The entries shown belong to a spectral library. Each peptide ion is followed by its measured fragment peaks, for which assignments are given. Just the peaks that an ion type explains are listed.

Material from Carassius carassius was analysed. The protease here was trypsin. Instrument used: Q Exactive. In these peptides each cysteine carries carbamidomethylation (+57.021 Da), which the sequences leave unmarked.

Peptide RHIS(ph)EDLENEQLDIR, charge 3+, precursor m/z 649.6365
175.1186 212 y1
288.2028 999 y2
360.6733 442 b6-H3PO4++
403.2294 144 y3
481.7379 159 b8-H3PO4++
516.3154 163 y4
644.3695 251 y5
720.3502 808 b6-H3PO4
773.4186 188 y6
818.3146 905 b6
833.4213 251 b7-H3PO4
870.4321 184 y7-NH3
887.4565 573 y7
Posterior probability: 0.99

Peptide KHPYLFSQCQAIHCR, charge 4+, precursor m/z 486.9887
175.1188 302 y1
249.1345 96 b2-NH3
266.1611 117 b2
335.1500 334 y2
472.2080 999 y3
526.2751 145 b4
580.2596 365 y9++
585.2935 494 y4
639.3614 379 b5
653.7912 152 y10++
656.3301 515 y5
784.3857 210 y6
944.4162 482 y7
Posterior probability: 0.99